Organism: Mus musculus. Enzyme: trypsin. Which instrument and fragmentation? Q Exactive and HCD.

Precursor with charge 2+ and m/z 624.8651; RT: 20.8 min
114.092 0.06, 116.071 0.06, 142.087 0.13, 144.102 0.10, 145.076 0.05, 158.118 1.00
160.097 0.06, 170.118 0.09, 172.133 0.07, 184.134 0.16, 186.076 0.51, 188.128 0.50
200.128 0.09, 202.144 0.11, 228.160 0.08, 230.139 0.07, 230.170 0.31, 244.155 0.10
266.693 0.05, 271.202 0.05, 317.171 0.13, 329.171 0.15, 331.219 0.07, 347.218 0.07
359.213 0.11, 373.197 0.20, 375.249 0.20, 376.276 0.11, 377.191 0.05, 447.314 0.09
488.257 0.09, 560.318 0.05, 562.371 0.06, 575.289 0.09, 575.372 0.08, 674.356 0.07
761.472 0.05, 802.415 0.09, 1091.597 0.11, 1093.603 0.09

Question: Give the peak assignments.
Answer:
mz,ion
230.170,whole tag
376.276,y1
359.213,b1
575.289,b3
802.415,b5
488.257,b2
447.314,y2
575.372,y3
674.356,b4
331.219,a1
761.472,y5

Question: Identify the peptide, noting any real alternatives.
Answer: (+229.16)-EESVQAK(+229.16), very strong, 99%

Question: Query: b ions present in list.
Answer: b1, b2, b3, b4 and b5.

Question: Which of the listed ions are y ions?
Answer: y1, y2, y3 and y5.

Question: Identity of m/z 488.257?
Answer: m/z 488.257 is due to b2, that is, the first 2 residues (EE), charge 1+.

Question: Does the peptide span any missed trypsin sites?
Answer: None.